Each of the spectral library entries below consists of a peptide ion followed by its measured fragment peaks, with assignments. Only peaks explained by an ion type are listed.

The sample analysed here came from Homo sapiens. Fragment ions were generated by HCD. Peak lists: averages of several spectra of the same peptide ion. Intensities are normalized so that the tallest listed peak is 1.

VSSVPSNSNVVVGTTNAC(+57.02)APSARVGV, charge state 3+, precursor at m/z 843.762
133.044[0.12] = imm C(cam)
157.098[0.02] = y2-H2O
159.113[0.08] = a2
175.108[0.03] = y2
185.093[0.03] = internal PS
187.108[0.09] = b2
216.098[0.03] = internal TN
232.076[0.03] = internal AC(+57.02)
256.130[0.39] = b3-H2O
274.141[0.08] = b3
274.177[0.02] = y3
343.204[0.15] = y7++
345.215[0.12] = a4
355.199[0.28] = b4-H2O
373.209[0.10] = b4
430.279[0.08] = y4
500.212[0.08] = internal PSNSN
501.316[0.04] = y5
588.348[0.06] = y6
599.281[0.24] = internal PSNSNV
685.402[1.00] = y7
756.438[0.37] = y8
872.413[0.05] = b9
916.472[0.43] = y9
953.469[0.05] = b10-H2O
971.483[0.08] = b10
987.506[0.17] = y10
1070.547[0.09] = b11
1101.551[0.17] = y11
1202.605[0.06] = y12
1360.671[0.11] = y14
1459.741[0.05] = y15
Estimated probability: 99%

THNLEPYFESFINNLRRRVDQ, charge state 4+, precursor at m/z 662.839
120.081[1.00] = imm F
136.075[0.27] = imm Y
207.112[0.11] = internal SF-CO
233.128[0.17] = internal PY-CO
235.107[0.08] = internal SF
239.113[0.20] = b2
249.123[0.09] = internal FE-CO
261.122[0.06] = internal PY
277.118[0.11] = internal FE
346.138[0.07] = internal FES-H2O
346.672[0.11] = b6++
353.156[0.15] = b3
364.148[0.06] = internal FES
466.240[0.17] = b4
567.286[0.05] = a5
585.832[0.13] = y9++
595.282[0.44] = b5
642.375[0.16] = y10++
715.906[0.10] = y11++
759.424[0.23] = y12++
814.943[0.07] = y13-H2O++
823.947[0.12] = y13++
829.481[0.03] = y6
855.400[0.17] = b7
897.478[0.10] = y14++
1056.623[0.05] = y8
1170.647[0.10] = y9
Estimated probability: 99%

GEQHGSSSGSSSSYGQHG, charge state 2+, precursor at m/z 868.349
136.077[0.10] = imm Y
195.088[0.17] = y2-H2O
213.099[1.00] = y2
323.146[0.14] = y3-H2O
324.130[0.09] = y3-NH3
398.178[0.21] = y4
424.195[0.26] = a4
452.190[0.20] = b4
509.211[0.19] = b5
561.242[0.14] = y5
596.240[0.11] = b6
711.292[0.33] = y15++
735.296[0.11] = y7
766.308[0.11] = y16-H2O++
766.810[0.14] = y16-NH3++
822.329[0.10] = y8
830.827[0.11] = b17++
859.344[0.27] = precursor-H2O++
966.393[0.13] = y10
1053.415[0.15] = y11
1140.452[0.17] = y12
1157.430[0.10] = b13-H2O
1209.475[0.11] = y13-H2O
1227.486[0.14] = y13
1284.504[0.45] = y14
1321.524[0.09] = b14-NH3
1395.545[0.13] = b15
1421.533[0.07] = y15
1505.575[0.12] = b16-H2O
1523.591[0.27] = b16
Estimated probability: 99%

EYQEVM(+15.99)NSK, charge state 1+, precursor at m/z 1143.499
136.076[0.02] = imm Y
258.108[0.04] = internal QE
262.086[0.02] = internal M(+15.99)N
292.130[0.01] = internal YQ
348.188[0.07] = y3
357.177[0.01] = internal QEV
421.172[0.05] = b3
431.225[0.13] = y4-CH4SO
478.197[0.03] = y4-NH3
495.223[0.23] = y4
504.212[0.02] = internal QEVM(+15.99)
530.293[0.06] = y5-CH4SO
532.204[0.09] = b4-H2O
550.215[0.10] = b4
577.271[0.01] = y5-NH3
594.292[0.11] = y5
621.288[0.02] = a5
631.271[0.04] = b5-H2O
649.282[0.09] = b5
659.336[0.04] = y6-CH4SO
723.334[0.05] = y6
732.318[0.02] = b6-CH4SO
787.395[0.02] = y7-CH4SO
796.319[0.04] = b6
834.367[0.02] = y7-NH3
851.394[0.04] = y7
933.394[0.01] = b8-CH4SO
950.455[0.02] = y8-CH4SO
979.383[0.01] = b8-H2O
997.394[0.03] = b8
1079.500[1.00] = precursor-CH4SO
1125.488[0.16] = precursor-H2O
1126.476[0.06] = precursor-NH3
Estimated probability: 99%